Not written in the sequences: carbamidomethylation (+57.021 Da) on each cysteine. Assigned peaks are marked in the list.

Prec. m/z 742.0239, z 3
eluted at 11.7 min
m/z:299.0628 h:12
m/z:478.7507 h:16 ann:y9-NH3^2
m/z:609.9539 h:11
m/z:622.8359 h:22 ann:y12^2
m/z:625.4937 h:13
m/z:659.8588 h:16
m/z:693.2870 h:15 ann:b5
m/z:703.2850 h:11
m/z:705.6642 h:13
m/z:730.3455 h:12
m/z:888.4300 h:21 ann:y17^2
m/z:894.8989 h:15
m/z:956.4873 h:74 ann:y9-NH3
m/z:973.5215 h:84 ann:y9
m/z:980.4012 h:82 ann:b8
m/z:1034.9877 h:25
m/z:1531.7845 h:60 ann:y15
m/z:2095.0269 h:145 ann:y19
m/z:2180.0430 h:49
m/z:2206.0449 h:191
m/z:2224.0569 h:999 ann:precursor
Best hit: EYREDTGEVTAPGASQTTRR (good, 90%)
PTMs: none | Molecular formula: C90H146N30O36 | Theoretical neutral mass: 2223.0516 Da | Precursor mass error: -0.8 ppm | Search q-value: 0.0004

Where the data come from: Organism: Chlamydomonas reinhardtii. Experimental condition: material: cells, membrane-enriched pellet; treatment: control (UV-B blocked); time: 16 h; medium: High Salt Medium. For digestion, trypsin was used. Instrument for these spectra: Q Exactive HF.